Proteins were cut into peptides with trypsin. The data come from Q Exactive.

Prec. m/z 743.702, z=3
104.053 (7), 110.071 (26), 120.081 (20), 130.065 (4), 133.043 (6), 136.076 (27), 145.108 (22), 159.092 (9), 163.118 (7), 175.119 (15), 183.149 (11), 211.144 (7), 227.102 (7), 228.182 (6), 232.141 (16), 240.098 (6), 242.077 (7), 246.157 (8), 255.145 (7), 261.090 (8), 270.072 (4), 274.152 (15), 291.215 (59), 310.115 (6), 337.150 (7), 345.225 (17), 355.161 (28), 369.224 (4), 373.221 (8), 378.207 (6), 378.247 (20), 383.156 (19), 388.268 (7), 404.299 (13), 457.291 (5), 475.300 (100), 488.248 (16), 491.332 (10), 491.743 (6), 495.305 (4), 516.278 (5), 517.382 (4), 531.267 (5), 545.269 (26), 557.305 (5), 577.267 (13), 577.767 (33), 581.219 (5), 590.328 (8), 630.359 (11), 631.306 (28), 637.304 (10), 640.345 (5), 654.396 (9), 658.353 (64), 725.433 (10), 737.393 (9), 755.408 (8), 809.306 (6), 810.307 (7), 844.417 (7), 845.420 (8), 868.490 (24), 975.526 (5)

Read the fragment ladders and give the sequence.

The precursor sits at m/z 743.702 with charge 3+, so the neutral mass is 2228.084 Da.

y ladder as read from the C-terminus, with water plus a proton (19.018) as the base:
y1 291.215: +272.197 = K(+144.10)
y2 378.247: +87.032 = S
y3 475.300: +97.053 = P
y4 590.328: +115.028 = D
y5 737.393: +147.065 = F
Going from the last y ion to the whole peptide (MH+): 1491.70 = an open gap

b-ion ladder, read starting at the N-terminus, from a single proton (1.007):
b1 274.152: +273.145 = E with the terminal +144.10
b2 373.221: +99.069 = V
b3 488.248: +115.027 = a mass that would fit D
b4 545.269: +57.021 = G
b5 658.353: +113.084 = L/I
b6 755.408: +97.055 = P
b7 868.490: +113.082 = L/I

From b 868.490, y 737.393 and the neutral mass: 624.22 = an open gap

Together the steps give (itraq4)-EV[gap 115.027]GLPL[gap 624.22]FDPSK(itraq4), with each open stretch written as its mass. L is written for L/I.

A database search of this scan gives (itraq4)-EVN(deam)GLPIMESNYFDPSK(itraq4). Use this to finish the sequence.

115.027 = N(deam) (calculated 115.027)
624.22 = MESNY (calculated 624.221)
Total: 2228.091 Da calculated, 2228.084 Da from the precursor.

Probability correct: 0.99
Peak assignments: {"104.053": "imm M", "120.081": "imm F", "136.076": "imm Y", "145.108": "tag ion", "183.149": "LP-CO internal", "211.144": "LP internal", "246.157": "a1", "261.090": "ME internal", "274.152": "b1", "291.215": "y1", "345.225": "a2", "373.221": "b2", "378.247": "y2", "457.291": "y3-H2O", "475.300": "y3", "488.248": "b3", "545.269": "b4", "590.328": "y4", "630.359": "a5", "640.345": "b5-H2O", "658.353": "b5", "737.393": "y5", "755.408": "b6", "868.490": "b7"}